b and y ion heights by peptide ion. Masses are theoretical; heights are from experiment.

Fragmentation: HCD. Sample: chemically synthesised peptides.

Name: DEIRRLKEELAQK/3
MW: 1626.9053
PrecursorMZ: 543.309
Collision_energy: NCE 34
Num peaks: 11
147.113 818 y_1
245.077 91 b_2
275.171 91 y_2
335.685 45 b_5^2
346.208 45 y_3
456.275 136 b_7^2
520.796 91 b_8^2
585.317 363 b_9^2
641.859 363 b_10^2
677.378 999 b_11^2
741.407 726 b_12^2

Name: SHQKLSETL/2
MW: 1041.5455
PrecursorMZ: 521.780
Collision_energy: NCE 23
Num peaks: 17
132.102 100 y_1
225.098 999 b_2
233.150 410 y_2
353.157 140 b_3
362.192 30 y_3
405.709 110 b_7^2
449.224 40 y_4
456.233 989 b_8^2
478.264 300 y_8^2
481.252 80 b_4
562.308 50 y_5
594.336 150 b_5
681.368 110 b_6
690.403 210 y_6
810.410 310 b_7
818.462 859 y_7
911.458 100 b_8

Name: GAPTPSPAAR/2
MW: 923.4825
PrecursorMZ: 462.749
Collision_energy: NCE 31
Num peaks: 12
129.066 20 b_2
175.119 20 y_1
226.119 20 b_3
299.669 270 y_6^2
327.166 20 b_4
350.193 40 y_7^2
398.719 100 y_8^2
414.246 110 y_4
501.278 70 y_5
598.331 999 y_6
699.378 100 y_7
796.431 70 y_8

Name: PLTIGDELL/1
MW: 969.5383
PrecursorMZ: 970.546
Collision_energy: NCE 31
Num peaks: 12
132.102 20 y_1
211.144 360 b_2
245.186 40 y_2
312.192 999 b_3
425.276 170 b_4
482.297 70 b_5
546.277 20 y_5
597.324 360 b_6
659.361 90 y_6
726.367 320 b_7
760.409 60 y_7
839.451 140 b_8

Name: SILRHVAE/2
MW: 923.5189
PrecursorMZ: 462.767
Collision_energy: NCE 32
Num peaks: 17
148.060 180 y_1
201.123 90 b_2
219.098 240 y_2
304.187 250 b_5^2
318.166 10 y_3
353.722 230 b_6^2
362.709 40 y_6^2
389.240 160 b_7^2
419.251 20 y_7^2
455.225 30 y_4
470.309 200 b_4
607.367 999 b_5
611.326 120 y_5
706.436 170 b_6
724.410 529 y_6
777.473 50 b_7
837.494 10 y_7

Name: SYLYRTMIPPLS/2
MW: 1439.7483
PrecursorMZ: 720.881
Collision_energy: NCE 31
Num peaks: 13
219.134 10 y_2
251.103 40 b_2
316.187 130 y_3
413.239 999 y_4
514.765 10 b_8^2
563.292 80 b_9^2
611.818 80 b_10^2
668.360 10 b_11^2
683.351 20 b_5
915.439 100 b_7
1028.523 669 b_8
1077.576 30 y_9
1190.660 30 y_10